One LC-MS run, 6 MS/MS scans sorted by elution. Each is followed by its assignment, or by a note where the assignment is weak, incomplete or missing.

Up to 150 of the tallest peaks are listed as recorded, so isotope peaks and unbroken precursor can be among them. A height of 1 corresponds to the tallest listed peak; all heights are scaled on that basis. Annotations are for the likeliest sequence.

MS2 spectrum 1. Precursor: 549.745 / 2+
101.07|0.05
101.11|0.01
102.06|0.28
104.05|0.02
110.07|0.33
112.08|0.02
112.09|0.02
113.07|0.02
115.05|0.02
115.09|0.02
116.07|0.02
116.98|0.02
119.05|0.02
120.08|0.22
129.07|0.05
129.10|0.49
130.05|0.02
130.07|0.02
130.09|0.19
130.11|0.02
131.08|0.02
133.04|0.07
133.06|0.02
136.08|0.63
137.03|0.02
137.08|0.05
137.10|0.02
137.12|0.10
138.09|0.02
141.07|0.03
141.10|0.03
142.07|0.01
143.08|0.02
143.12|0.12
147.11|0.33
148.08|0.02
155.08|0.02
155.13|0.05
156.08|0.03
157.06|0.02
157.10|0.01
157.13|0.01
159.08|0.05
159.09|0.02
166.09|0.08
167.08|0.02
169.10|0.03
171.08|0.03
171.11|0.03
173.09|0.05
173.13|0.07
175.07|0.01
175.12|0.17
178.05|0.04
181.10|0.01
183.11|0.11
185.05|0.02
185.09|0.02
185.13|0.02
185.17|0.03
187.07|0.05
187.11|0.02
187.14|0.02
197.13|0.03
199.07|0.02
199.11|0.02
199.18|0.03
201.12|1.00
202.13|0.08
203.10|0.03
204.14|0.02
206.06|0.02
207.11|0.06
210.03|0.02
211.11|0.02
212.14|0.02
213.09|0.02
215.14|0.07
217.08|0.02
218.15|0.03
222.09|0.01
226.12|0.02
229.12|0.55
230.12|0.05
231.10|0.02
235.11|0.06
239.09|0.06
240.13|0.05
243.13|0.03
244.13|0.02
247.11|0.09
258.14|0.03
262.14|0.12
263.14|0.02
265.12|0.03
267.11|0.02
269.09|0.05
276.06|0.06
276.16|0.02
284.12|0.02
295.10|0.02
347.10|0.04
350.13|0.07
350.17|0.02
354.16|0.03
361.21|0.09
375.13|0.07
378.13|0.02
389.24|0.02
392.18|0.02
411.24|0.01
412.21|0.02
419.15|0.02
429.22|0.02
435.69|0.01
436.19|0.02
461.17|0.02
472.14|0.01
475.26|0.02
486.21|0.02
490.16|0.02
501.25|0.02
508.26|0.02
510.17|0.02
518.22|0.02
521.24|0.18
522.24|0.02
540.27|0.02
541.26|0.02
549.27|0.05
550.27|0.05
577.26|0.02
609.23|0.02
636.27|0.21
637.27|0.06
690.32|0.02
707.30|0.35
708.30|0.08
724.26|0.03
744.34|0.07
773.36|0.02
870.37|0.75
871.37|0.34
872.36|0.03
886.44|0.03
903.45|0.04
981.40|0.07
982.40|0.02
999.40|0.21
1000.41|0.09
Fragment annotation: 147.11 [y1+ +K], 262.14 [y2+ +D], 361.21 [y3+ +V], 521.24 [y4+ +C(cam)], 636.27 [y5+ +D], 707.30 [y6+ +A], 354.16 [y6++], 870.37 [y7+ +Y], 435.69 [y7++], 999.40 [y8+ +E], 229.12 [b2+ +VE], 392.18 [b3+ +Y], 129.10 [y1-H2O+], 130.09 [y1-NH3+], 244.13 [y2-H2O+], 981.40 [y8-H2O+], 211.11 [b2-H2O+], 201.12 [a2+], 159.08 [internal-AD-CO], 187.07 [internal-AD], 207.11 [internal-YA-CO], 235.11 [internal-YA], 276.06 [internal-DC(cam)], 347.10 [internal-ADC(cam)], 350.13 [internal-YAD], 375.13 [internal-DC(cam)V], 490.16 [internal-DC(cam)VD], 510.17 [internal-YADC(cam)], 101.11 [immonium K], 102.06 [immonium E], 133.04 [immonium C(cam)], 136.08 [immonium Y], 137.08 [immonium Y isotope], 202.13 [a2+ isotope], 230.12 [b2+ isotope], 263.14 [y2+ isotope], 522.24 [y4+ isotope], 637.27 [y5+ isotope], 708.30 [y6+ isotope], 871.37 [y7+ isotope], 982.40 [y8-H2O+ isotope], 1000.41 [y8+ isotope]
Top candidate: VEYADC(cam)VDK - 0.99
Bonds covered: 8 of 8
Neutral mass: 1097.475 Da

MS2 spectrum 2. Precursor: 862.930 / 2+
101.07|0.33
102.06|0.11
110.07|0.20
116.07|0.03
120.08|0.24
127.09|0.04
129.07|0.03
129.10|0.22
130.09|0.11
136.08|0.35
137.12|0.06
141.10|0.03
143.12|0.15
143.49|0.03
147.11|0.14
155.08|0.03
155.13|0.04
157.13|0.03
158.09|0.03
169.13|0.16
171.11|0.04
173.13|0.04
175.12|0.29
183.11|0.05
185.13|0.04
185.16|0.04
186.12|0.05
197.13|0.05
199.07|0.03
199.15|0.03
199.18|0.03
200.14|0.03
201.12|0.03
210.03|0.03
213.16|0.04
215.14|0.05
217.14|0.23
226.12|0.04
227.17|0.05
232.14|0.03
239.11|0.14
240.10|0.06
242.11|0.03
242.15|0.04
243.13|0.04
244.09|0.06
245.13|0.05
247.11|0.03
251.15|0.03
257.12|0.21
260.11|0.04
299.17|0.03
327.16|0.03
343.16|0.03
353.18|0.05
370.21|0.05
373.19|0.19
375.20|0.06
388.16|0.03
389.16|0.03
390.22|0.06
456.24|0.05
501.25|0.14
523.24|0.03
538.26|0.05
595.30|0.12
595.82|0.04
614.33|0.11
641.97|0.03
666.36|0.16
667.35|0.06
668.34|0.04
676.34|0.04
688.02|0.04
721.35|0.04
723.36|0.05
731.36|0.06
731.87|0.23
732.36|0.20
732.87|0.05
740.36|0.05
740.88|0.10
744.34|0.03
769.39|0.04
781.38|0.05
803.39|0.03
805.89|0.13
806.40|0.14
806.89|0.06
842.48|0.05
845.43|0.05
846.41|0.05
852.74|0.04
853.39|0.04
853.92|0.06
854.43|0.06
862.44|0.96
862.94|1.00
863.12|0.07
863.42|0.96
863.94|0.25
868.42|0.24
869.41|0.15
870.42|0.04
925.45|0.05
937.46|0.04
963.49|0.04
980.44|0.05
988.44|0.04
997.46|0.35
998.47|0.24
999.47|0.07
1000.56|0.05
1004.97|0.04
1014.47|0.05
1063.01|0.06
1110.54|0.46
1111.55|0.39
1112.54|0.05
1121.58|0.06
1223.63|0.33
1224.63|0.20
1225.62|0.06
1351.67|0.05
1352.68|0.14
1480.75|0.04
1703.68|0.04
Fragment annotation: 175.12 [y1+ +R], 375.20 [y3+ +AE], 538.26 [y4+ +Y], 666.36 [y5+ +K], 781.38 [y6+ +D], 868.42 [y7+ +S], 997.46 [y8+ +E], 1110.54 [y9+ +L], 1223.63 [y10+ +L], 1351.67 [y11+ +Q], 676.34 [y11++], 740.36 [y12++ +Q], 805.89 [y13++ +M], 245.13 [b2+ +LM], 373.19 [b3+ +Q], 501.25 [b4+ +Q], 614.33 [b5+ +L], 158.09 [y1-NH3+], 980.44 [y8-NH3+], 731.36 [y12-H2O++], 731.87 [y12-NH3++], 217.14 [a2+], 853.92 [precursor-NH3++], 862.44 [precursor++], 199.18 [internal-LL-CO], 215.14 [internal-LE-CO], 227.17 [internal-LL], 242.15 [internal-QL], 243.13 [internal-LE], 257.12 [internal-QQ], 260.11 [internal-MQ], 370.21 [internal-QQL], 388.16 [internal-MQQ], 101.07 [immonium Q], 102.06 [immonium E], 136.08 [immonium Y], 732.36 [y12-NH3++ isotope], 732.87 [y12-NH3++ 2nd isotope], 806.40 [y13++ isotope], 806.89 [y13++ 2nd isotope], 854.43 [precursor-NH3++ isotope], 862.94 [precursor++ isotope], 869.41 [y7+ isotope], 870.42 [y7+ 2nd isotope], 998.47 [y8+ isotope], 999.47 [y8+ 2nd isotope], 1111.55 [y9+ isotope], 1112.54 [y9+ 2nd isotope], 1224.63 [y10+ isotope], 1352.68 [y11+ isotope]
Top candidate: LMQQLLESDKYAER as its M+1 isotope - 0.80 / LMQQ(deam)LLESDKYAER - 0.05
A deamidated peptide is hard to tell from a heavier isotope of the unmodified one.
Neutral mass: 1723.845 Da (M+1 peak)

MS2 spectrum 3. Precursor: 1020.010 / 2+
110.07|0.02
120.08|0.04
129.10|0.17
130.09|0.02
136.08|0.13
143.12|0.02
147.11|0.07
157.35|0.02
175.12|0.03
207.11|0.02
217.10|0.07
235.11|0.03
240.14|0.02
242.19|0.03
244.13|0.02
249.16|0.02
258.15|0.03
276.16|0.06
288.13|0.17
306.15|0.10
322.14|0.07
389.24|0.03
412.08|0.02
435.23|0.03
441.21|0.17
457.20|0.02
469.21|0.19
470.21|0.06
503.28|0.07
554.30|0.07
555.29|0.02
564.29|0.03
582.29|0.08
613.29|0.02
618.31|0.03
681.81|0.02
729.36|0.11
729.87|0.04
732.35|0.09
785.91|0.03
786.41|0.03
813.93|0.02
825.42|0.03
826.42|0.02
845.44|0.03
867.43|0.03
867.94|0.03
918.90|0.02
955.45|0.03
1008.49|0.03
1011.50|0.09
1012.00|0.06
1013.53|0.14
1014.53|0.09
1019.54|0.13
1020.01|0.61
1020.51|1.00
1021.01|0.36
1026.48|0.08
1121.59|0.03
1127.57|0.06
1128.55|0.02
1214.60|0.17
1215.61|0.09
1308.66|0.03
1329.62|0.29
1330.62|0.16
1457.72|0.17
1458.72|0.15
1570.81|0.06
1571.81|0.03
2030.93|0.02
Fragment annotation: 147.11 [y1+ +K], 276.16 [y2+ +E], 389.24 [y3+ +L], 503.28 [y4+ +N], 618.31 [y5+ +D], 732.35 [y6+ +N], 845.44 [y7+ +L], 1013.53 [y9+ +PA], 1127.57 [y10+ +N], 564.29 [y10++], 1214.60 [y11+ +S], 1329.62 [y12+ +N(deam)], 1457.72 [y13+ +K], 729.36 [y13++], 1570.81 [y14+ +I], 785.91 [y14++], 867.43 [y15++ +Y], 235.11 [b2+ +FS], 306.15 [b3+ +A], 469.21 [b4+ +Y], 582.29 [b5+ +I], 825.42 [b7+ +KN(deam)], 1026.48 [b9+ +SN], 129.10 [y1-H2O+], 130.09 [y1-NH3+], 258.15 [y2-H2O+], 217.10 [b2-H2O+], 288.13 [b3-H2O+], 1008.49 [b9-H2O+], 207.11 [a2+], 441.21 [a4+], 554.30 [a5+], 1011.50 [precursor-NH3++], 1020.01 [precursor++], 242.19 [internal-IK], 244.13 [internal-KN(deam)], 322.14 [internal-SAY], 435.23 [internal-SAYI], 120.08 [immonium F], 136.08 [immonium Y], 470.21 [b4+ isotope], 729.87 [y13++ isotope], 786.41 [y14++ isotope], 867.94 [y15++ isotope], 1012.00 [precursor-NH3++ isotope], 1014.53 [y9+ isotope], 1020.51 [precursor++ isotope], 1021.01 [precursor++ 2nd isotope], 1215.61 [y11+ isotope], 1330.62 [y12+ isotope], 1458.72 [y13+ isotope], 1571.81 [y14+ isotope]
Top candidate: FSAYIKN(deam)SNPALNDNLEK - 0.99
Bonds covered: 15 of 17
Neutral mass: 2038.005 Da

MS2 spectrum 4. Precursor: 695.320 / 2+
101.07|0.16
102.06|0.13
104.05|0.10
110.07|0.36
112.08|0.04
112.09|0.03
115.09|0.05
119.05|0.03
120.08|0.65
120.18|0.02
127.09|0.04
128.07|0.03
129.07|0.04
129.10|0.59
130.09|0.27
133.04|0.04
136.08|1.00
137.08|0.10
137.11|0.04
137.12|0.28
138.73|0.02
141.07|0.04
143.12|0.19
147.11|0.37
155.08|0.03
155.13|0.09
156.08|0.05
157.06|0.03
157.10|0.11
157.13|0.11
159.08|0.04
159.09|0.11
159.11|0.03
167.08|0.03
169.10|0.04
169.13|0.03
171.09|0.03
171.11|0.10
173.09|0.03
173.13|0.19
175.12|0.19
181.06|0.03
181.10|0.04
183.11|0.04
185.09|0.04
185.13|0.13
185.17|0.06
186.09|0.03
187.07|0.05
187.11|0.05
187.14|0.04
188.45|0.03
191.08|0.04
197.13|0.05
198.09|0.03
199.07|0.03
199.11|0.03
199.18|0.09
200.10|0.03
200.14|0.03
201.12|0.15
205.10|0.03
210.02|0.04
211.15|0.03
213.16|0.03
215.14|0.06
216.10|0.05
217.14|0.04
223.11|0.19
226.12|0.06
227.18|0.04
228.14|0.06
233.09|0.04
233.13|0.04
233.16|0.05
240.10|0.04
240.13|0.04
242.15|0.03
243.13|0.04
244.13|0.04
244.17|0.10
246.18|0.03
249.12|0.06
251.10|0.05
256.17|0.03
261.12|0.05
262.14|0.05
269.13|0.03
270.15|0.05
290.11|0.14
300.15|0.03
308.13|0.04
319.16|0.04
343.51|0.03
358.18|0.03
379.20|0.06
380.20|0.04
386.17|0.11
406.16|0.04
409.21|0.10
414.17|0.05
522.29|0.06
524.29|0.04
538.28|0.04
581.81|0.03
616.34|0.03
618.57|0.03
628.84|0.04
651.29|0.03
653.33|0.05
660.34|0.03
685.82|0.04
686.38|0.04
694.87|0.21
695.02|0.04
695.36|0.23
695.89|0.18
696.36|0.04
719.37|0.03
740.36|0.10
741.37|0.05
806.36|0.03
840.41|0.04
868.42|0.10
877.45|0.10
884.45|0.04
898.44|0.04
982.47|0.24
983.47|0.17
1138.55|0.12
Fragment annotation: 147.11 [y1+ +K], 262.14 [y2+ +D], 409.21 [y3+ +F], 522.29 [y4+ +L], 653.33 [y5+ +M], 740.36 [y6+ +S], 868.42 [y7+ +Q], 982.47 [y8+ +N], 1138.55 [y10+ +GV], 251.10 [b2+ +YS], 308.13 [b3+ +G], 129.10 [y1-H2O+], 130.09 [y1-NH3+], 244.13 [y2-H2O+], 233.09 [b2-H2O+], 290.11 [b3-H2O+], 223.11 [a2+], 685.82 [precursor-H2O++], 101.07 [immonium Q], 104.05 [immonium M], 120.08 [immonium F], 136.08 [immonium Y], 137.08 [immonium Y isotope], 983.47 [y8+ isotope]
Top candidate: YSGVNQSMLFDK as its M+1 isotope - 0.80 / YSGVN(deam)QSMLFDK - 0.10
A deamidated peptide is hard to tell from a heavier isotope of the unmodified one.
Neutral mass: 1388.625 Da (M+1 peak)

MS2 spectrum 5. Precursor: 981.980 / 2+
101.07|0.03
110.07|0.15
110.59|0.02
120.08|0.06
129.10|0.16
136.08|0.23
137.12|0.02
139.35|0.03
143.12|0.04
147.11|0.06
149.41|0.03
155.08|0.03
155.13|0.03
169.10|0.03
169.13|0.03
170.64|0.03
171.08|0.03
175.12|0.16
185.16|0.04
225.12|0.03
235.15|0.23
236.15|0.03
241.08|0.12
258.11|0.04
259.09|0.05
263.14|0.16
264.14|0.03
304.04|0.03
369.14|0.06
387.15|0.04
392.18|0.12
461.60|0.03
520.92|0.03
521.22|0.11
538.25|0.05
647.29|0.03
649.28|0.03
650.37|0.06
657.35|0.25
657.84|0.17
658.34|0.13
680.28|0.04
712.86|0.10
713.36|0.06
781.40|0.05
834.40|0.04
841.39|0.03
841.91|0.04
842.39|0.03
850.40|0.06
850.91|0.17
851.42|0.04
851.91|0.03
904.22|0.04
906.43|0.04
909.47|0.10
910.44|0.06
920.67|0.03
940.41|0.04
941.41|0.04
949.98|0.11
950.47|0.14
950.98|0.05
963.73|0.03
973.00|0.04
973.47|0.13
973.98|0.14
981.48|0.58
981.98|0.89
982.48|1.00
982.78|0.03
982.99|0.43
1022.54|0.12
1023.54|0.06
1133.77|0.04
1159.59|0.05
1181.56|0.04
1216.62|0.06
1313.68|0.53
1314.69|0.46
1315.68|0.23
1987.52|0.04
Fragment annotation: 175.12 [y1+ +R], 650.37 [y6+], 781.40 [y7+ +M], 909.47 [y8+ +Q], 1022.54 [y9+ +L], 1159.59 [y10+ +H], 1216.62 [y11+ +G], 1313.68 [y12+ +P], 657.35 [y12++], 850.40 [y15++ +EEQ], 263.14 [b2+ +YV], 392.18 [b3+ +E], 521.22 [b4+ +E], 649.28 [b5+ +Q], 940.41 [b8+ +PGH], 1181.56 [b10+ +LQ], 712.86 [y13-NH3++], 841.91 [y15-NH3++], 235.15 [a2+], 981.48 [precursor++], 155.08 [internal-PG], 241.08 [internal-EE-H2O], 258.11 [internal-EQ], 259.09 [internal-EE], 369.14 [internal-EEQ-H2O], 387.15 [internal-EEQ], 101.07 [immonium Q], 110.07 [immonium H], 120.08 [immonium F], 136.08 [immonium Y], 236.15 [a2+ isotope], 264.14 [b2+ isotope], 941.41 [b8+ isotope], 981.98 [precursor++ isotope], 982.48 [precursor++ 2nd isotope], 982.99 [precursor++ 3rd isotope], 1023.54 [y9+ isotope], 1314.69 [y12+ isotope], 1315.68 [y12+ 2nd isotope]
Top candidate: YVEEQPGHLQMGFASIR as its M+1 isotope - 0.90
Bonds covered: 11 of 16
Neutral mass: 1961.945 Da (M+1 peak)

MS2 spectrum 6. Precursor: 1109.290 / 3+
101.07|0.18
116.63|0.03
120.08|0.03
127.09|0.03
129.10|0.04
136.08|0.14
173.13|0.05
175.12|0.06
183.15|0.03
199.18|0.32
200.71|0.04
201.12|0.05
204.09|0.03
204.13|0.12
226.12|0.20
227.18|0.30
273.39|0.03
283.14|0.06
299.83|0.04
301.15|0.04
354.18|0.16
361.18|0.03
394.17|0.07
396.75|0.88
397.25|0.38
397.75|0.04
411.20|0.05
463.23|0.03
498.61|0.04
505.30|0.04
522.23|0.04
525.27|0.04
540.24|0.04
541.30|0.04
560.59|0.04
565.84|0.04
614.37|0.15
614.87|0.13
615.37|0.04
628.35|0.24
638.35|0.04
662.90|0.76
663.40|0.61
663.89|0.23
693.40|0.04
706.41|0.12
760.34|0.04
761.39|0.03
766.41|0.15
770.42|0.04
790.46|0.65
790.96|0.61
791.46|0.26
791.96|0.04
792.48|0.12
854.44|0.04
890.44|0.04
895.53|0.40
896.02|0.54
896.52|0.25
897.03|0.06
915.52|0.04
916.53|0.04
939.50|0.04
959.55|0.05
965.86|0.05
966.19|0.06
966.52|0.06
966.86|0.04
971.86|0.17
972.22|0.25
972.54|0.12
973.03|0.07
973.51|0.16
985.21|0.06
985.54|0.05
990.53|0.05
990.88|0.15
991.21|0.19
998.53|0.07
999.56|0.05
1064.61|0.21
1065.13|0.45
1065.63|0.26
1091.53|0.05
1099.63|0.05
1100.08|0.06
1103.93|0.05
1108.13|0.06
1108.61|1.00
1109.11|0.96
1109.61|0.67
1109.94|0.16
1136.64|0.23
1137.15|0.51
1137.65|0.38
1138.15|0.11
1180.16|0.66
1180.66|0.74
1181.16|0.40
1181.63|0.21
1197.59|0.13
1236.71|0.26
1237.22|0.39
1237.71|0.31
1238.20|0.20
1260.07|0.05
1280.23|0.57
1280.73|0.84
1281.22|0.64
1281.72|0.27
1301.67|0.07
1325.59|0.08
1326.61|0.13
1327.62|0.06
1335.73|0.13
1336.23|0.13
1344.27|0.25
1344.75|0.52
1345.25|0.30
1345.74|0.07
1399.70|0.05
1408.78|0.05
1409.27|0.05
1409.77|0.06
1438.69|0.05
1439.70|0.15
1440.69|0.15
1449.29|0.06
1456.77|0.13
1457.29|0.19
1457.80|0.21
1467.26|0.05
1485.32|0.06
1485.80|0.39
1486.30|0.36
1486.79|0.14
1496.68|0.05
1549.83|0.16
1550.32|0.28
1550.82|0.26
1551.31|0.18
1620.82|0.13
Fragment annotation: 175.12 [y1+ +R], 792.48 [y7+], 396.75 [y7++], 565.84 [y10++ +PQI], 614.37 [y11++ +P], 662.90 [y12++ +P], 706.41 [y13++ +S], 790.46 [y15++ +PA], 895.53 [y17++ +PI], 959.55 [y18++ +Q], 1064.61 [y20++ +PL], 1136.64 [y22++ +GS], 1180.16 [y23++ +S], 1236.71 [y24++ +L], 1280.23 [y25++ +S], 1344.27 [y26++ +Q], 1485.32 [y29++ +GPQ], 1549.83 [y30++ +E], 227.18 [b2+ +IL], 638.35 [b6+], 766.41 [b7+ +Q], 1197.59 [b12+], 1099.63 [y21-NH3++], 1335.73 [y26-NH3++], 199.18 [a2+], 173.13 [internal-SL-CO], 201.12 [internal-SL], 226.12 [internal-PQ], 283.14 [internal-GPQ], 354.18 [internal-PQQ], 411.20 [internal-GPQQ], 101.07 [immonium Q], 397.25 [y7++ isotope], 397.75 [y7++ 2nd isotope], 614.87 [y11++ isotope], 615.37 [y11++ 2nd isotope], 663.40 [y12++ isotope], 663.89 [y12++ 2nd isotope], 790.96 [y15++ isotope], 791.46 [y15++ 2nd isotope], 791.96 [y15++ 3rd isotope], 1137.15 [y22++ isotope], 1137.65 [y22++ 2nd isotope], 1138.15 [y22++ 3rd isotope], 1180.66 [y23++ isotope], 1181.16 [y23++ 2nd isotope], 1237.22 [y24++ isotope], 1237.71 [y24++ 2nd isotope], 1280.73 [y25++ isotope], 1336.23 [y26-NH3++ isotope], 1550.32 [y30++ isotope], 1550.82 [y30++ 2nd isotope]
Top candidate: ILEGPQQSLSGSPLQPIPASPPPQIPPGLRPR as its M+1 isotope - 0.90
Bonds covered: 17 of 31
Neutral mass: 3324.848 Da (M+1 peak)

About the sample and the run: Organism: Homo sapiens. The proteins underwent trypsin digestion. Peptide fragmentation: HCD.